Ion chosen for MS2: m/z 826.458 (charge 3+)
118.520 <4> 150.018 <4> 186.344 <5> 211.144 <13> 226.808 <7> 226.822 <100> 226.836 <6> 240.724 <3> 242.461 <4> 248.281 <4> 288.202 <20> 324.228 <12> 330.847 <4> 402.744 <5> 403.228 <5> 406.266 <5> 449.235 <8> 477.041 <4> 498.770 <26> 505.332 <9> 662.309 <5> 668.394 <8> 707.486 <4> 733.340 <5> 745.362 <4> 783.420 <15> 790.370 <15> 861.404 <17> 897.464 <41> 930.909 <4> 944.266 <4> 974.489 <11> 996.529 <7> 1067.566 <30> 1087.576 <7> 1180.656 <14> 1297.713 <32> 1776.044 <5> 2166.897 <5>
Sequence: [TMTpro]-TVYDNVAIPLIIAGASGDDIR
Confidence: near certain, 99%
Calculated monoisotopic mass: 2476.3498 Da
Matched intensity: 56%
Peaks accounted for: 211.144 int(IP); 288.202 y2+; 324.228 int(IPL); 403.228 y3+; 406.266 b1+; 505.332 b2+; 662.309 y6+; 668.394 b3+; 733.340 y7+; 783.420 b4+; 790.370 y8+; 861.404 y9+; 897.464 b5+; 974.489 y10+; 996.529 b6+; 1067.566 b7+; 1087.576 y11+; 1180.656 b8+; 1297.713 y13+

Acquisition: Enzymatic digestion was performed using trypsin. Instrument of acquisition: Orbitrap Fusion Lumos.